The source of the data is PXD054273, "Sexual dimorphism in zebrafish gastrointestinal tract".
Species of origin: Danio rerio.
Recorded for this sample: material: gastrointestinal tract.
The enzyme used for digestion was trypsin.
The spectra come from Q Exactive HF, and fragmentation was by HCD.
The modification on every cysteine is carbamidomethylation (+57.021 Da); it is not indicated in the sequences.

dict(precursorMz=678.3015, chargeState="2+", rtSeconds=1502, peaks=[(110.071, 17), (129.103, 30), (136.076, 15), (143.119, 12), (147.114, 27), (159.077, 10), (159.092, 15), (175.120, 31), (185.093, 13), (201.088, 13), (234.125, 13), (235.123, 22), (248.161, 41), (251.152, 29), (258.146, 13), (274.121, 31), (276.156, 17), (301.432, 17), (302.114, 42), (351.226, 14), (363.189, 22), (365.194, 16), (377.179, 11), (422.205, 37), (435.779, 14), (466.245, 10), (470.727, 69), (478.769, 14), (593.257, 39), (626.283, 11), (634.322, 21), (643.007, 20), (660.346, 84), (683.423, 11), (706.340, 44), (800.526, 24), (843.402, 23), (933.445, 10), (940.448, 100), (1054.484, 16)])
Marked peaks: 175.120 -> y1 +R, 377.179 -> y3 +SD, 593.257 -> y5 +SE, 706.340 -> y6 +I, 843.402 -> y7 +H, 422.205 -> y7 2+, 940.448 -> y8 +P, 470.727 -> y8 2+, 1054.484 -> y9 +N, 302.114 -> b2 +DW, 274.121 -> a2, 251.152 -> int(HI), 110.071 -> imm. H, 159.092 -> imm. W
Candidate: DWNPHISESDR (0.99)
Modifications: none
Chemical formula: C57H82N18O21
Theoretical neutral mass: 1354.5902 Da
Explained intensity: 50%
Bonds covered: 7 of 10
From protein: MHC class II antigen (mhc2dab, Q8MGW8)
Position in protein: 204-214
Organism: Danio rerio
Residues whose order the peaks leave open: D1-W2, S7-E8, S9-D10